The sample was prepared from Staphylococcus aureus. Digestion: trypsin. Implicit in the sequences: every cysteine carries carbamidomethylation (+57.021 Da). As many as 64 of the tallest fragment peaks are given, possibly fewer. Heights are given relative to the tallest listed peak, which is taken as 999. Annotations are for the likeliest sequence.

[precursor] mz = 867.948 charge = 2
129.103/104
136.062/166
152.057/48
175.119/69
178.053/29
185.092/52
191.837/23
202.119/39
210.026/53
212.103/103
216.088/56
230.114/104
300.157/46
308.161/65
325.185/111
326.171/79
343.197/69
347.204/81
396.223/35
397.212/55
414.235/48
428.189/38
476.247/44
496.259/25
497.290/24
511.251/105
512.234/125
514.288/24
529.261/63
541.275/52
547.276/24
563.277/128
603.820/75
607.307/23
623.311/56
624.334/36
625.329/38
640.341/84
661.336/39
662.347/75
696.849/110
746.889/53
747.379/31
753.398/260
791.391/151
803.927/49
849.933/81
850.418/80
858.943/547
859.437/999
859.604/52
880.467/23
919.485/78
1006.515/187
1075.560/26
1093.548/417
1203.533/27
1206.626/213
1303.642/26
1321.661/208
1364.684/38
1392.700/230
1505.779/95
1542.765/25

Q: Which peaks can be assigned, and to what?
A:
175.119: y1
347.204: y3
476.247: y4
563.277: y5
662.347: y6
791.391: y7
919.485: y8
1006.515: y9
1093.548: y10
547.276: y10++
1206.626: y11
603.820: y11++
1321.661: y12
661.336: y12++
1392.700: y13
696.849: y13++
1505.779: y14
753.398: y14++
803.927: y15++
230.114: b2
343.197: b3
414.235: b4
529.261: b5
1303.642: y12-H2O
212.103: b2-H2O
325.185: b3-H2O
326.171: b3-NH3
396.223: b4-H2O
397.212: b4-NH3
511.251: b5-H2O
512.234: b5-NH3
624.334: b6-H2O
1542.765: b15-H2O
202.119: a2
858.943: parent-H2O++
859.437: parent-NH3++
300.157: internal IAD

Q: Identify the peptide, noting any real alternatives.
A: {"QTIADLSSKEVSEATR": 0.99}

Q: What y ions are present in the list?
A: y1, y3, y4, y5, y6, y7, y8, y9, y10, y11, y12, y13, y14 and y15.

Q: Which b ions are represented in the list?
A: b2, b3, b4 and b5.

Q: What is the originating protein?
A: Triosephosphate isomerase (tpiA, P68823), residues 194 to 209; number of other genes with the same peptide: 5.